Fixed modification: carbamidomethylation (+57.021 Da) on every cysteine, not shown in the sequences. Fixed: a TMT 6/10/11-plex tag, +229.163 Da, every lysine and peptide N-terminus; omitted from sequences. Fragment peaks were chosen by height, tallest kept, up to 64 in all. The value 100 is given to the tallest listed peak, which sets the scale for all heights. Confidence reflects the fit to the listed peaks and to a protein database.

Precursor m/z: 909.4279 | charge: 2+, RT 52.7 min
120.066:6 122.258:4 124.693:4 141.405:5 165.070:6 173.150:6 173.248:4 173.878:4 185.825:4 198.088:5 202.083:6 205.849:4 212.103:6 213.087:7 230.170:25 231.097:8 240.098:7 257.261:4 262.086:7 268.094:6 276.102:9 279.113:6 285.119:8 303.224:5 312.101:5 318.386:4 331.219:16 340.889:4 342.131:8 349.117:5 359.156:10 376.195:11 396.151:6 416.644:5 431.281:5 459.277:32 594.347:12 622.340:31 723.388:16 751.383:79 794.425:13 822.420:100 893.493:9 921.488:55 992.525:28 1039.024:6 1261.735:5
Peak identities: 120.07 [y1], 331.22 [b1], 459.28 [b2], 622.34 [b3], 751.38 [b4], 822.42 [b5], 921.49 [b6], 992.53 [b7], 231.10 [y2-H2O], 359.16 [y3-H2O], 303.22 [a1], 431.28 [a2], 594.35 [a3], 723.39 [a4], 794.43 [a5], 893.49 [a6], 202.08 [internal-SN], 262.09 [internal-NM(ox)], 276.10 [internal-M(ox)Q], 349.12 [internal-SNM(ox)], 230.17 [tag ion]
Possible identities:
* TQYEAVATSNM(ox)QET (confidence 0.99)
Matched intensity: 77% | Bond coverage: 8 of 13 | Source protein: Glial fibrillary acidic protein (Gfap, P03995) | Protein positions: 237-250 | Species: Mus musculus | Measured neutral mass: 1816.841 Da | Residues the ladder does not order: T8-E13

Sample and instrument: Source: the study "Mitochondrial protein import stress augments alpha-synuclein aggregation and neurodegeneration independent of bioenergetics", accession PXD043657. The sample was taken from Mus musculus. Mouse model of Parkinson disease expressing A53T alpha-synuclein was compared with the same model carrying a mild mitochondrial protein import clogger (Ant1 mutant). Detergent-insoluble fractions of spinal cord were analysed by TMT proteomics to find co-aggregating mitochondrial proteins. The sample: material: spinal cord, Triton X-100 insoluble fraction; extract: 0.5% Triton X-100 insoluble fraction. Digestion enzyme: trypsin. Recorded on Orbitrap Fusion Lumos.